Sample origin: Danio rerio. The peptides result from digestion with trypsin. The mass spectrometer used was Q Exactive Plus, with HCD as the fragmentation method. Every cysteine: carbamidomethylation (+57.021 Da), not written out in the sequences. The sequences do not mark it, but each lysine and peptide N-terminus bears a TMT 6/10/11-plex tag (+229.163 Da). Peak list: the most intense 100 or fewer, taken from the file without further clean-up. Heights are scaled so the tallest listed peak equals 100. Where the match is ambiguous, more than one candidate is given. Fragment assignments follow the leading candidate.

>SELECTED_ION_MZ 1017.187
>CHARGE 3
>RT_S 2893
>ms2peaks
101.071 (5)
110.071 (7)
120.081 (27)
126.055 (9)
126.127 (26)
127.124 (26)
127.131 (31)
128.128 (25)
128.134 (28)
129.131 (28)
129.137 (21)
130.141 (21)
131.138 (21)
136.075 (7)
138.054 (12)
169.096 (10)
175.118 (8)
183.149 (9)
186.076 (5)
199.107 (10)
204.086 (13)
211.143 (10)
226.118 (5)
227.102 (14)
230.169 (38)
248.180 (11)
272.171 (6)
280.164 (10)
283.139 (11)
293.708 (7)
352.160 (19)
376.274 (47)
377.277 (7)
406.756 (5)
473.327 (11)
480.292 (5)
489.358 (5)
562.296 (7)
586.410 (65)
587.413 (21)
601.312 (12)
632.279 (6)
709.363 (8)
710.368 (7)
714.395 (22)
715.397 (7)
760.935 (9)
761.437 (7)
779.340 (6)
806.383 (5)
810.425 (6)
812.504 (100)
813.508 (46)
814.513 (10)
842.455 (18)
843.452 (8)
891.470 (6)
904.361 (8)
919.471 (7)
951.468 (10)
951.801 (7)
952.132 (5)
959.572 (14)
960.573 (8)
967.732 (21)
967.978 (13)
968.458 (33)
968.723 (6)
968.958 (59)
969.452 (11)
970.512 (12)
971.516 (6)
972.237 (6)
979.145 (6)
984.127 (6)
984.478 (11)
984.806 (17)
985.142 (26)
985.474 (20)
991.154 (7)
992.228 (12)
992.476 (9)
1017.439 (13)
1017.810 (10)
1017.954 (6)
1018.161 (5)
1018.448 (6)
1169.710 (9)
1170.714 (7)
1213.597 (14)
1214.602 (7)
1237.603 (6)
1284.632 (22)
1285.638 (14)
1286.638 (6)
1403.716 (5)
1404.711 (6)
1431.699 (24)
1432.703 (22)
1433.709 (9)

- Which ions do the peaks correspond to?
  y1 376.274; y2 489.358; y3 586.410; y3^2 293.708; y5 812.504; y5^2 406.756; y6 959.572; y6^2 480.292; y8 1169.710; b3 601.312; b4 714.395; b5 842.455; b6 970.512; b9 1213.597; b10 1284.632; b11 1431.699; y12-H3PO4^2 760.935; int. PA 169.096; int. PL-CO 183.149; int. PE-CO 199.107; int. PL 211.143; int. PE 227.102; int. PAN 283.139; imm Q 101.071; imm F 120.081; intact tag 230.169; tag reporter 126.127; tag reporter 127.124; tag reporter 127.131; tag reporter 128.128; tag reporter 128.134; tag reporter 129.131; tag reporter 129.137; tag reporter 130.141; tag reporter 131.138; y1 iso1 377.277; y3 iso1 587.413; b4 iso1 715.397; y12-H3PO4^2 iso1 761.437; y5 iso1 813.508; y5 iso2 814.513; b5 iso1 843.452; y6 iso1 960.573; b6 iso1 971.516; y8 iso1 1170.714; b9 iso1 1214.602; b10 iso1 1285.638; b10 iso2 1286.638; b11 iso1 1432.703; b11 iso2 1433.709

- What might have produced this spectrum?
  NQEIQQGGEAFPANS[Phospho]PLFPEPIK (99%)

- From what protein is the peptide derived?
  AF4/FMR2 family member 4 isoform X1 (aff4, A0AC58IBK7), residues 25 to 47.